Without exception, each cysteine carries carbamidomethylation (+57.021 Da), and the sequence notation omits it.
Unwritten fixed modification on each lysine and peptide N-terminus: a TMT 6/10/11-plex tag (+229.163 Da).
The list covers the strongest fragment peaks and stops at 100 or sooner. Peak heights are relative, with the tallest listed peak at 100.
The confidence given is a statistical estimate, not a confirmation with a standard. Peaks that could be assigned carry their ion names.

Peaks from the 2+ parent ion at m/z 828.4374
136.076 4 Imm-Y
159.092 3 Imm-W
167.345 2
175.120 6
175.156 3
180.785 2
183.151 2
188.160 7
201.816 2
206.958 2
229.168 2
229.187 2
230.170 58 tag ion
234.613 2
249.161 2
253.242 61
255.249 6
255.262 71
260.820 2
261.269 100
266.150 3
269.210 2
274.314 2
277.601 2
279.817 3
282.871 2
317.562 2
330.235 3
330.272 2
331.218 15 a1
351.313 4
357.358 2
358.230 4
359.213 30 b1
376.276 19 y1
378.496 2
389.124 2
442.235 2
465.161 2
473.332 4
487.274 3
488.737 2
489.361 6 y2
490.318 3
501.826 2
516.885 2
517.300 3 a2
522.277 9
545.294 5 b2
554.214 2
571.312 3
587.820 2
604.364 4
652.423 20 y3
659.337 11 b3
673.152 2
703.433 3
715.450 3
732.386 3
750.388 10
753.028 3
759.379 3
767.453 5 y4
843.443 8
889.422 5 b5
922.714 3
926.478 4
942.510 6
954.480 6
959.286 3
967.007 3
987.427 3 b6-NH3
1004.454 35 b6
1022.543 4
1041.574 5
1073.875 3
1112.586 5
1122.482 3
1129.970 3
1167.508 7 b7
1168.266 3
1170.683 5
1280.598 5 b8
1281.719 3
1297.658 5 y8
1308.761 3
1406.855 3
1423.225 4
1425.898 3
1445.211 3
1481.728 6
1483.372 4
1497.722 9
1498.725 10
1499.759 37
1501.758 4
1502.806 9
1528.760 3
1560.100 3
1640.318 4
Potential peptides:
#1 EWNTEDYLK (99%)
PTMs: only the fixed ones
Calculated monoisotopic mass: 1654.8608 Da
Error: -0.4 ppm
Explained intensity: 30%
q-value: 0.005
Neutral mass: 1654.860 Da
Cleavage: one end was not made by the enzyme

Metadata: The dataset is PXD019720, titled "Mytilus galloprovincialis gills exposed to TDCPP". The sample analysed here came from Mytilus galloprovincialis. The sample: run type: fraction series; material: gills; mixed conditions: control, solvent control (acetone) and TDCPP 10 µg/L at 7 and 28 days; extract: high pH reversed-phase peptide fraction; fraction: fraction 4. Cleaved with trypsin. Source instrument: LTQ Orbitrap Elite.